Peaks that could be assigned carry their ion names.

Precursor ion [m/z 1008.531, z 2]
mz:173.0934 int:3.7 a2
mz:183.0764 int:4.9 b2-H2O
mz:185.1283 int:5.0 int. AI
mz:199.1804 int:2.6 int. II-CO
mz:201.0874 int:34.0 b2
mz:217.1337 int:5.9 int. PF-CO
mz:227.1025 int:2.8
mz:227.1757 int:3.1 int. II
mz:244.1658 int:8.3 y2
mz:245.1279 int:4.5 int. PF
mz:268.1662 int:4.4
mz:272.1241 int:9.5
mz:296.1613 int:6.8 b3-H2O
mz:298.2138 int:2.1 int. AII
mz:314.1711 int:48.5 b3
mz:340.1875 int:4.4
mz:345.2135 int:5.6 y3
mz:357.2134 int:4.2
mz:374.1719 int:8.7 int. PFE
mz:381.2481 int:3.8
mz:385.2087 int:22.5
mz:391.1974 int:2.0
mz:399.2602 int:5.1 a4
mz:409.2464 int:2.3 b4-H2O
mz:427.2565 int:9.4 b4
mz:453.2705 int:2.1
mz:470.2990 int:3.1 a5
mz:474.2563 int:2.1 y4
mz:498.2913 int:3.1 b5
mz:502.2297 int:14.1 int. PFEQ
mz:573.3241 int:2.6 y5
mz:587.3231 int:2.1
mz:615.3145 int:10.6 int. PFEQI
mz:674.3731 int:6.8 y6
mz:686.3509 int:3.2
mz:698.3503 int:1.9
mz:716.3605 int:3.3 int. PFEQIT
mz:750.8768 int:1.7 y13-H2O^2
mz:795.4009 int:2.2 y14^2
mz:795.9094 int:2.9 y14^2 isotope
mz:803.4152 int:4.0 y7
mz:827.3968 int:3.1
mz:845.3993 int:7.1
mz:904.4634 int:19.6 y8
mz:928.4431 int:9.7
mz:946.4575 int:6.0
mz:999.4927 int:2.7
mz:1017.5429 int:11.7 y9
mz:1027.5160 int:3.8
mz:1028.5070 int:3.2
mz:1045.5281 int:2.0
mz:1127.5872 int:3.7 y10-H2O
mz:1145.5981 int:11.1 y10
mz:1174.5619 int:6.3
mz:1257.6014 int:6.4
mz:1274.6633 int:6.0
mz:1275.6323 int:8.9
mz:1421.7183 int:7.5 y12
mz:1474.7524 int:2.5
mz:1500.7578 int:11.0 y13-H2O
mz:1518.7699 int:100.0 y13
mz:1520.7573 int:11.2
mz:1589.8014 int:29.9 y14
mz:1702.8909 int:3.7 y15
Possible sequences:
1) EAIIAPFEQITETVETPK	99%
Molecular formula: C91H146N20O31 | Calculated monoisotopic mass: 2015.0463 Da | Backbone bonds with an ion: 14 of 17 | Protein match: Nesprin-1-like isoform X1 (LOC113497210, A0A7E5VVT2) | Position in protein: 12682-12699 | Precursor neutral mass: 2015.047 Da | Stretches of unproven order: E1-A2, F7-E8, P17-K18

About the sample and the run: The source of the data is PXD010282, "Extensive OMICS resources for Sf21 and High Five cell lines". The study covers Spodoptera frugiperda and Trichoplusia ni. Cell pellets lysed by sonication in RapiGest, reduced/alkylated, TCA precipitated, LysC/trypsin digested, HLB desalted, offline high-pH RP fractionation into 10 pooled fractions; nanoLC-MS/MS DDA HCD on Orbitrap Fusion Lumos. Experimental condition: strain: High Five; material: cells; extract: tryptic peptides, high pH reversed-phase prefractionated; method: MaxQuant Andromeda peak list, HCD FTMS. Peptides were produced with trypsin as the protease. Charge deconvolution was applied to those fragments whose charge was readable.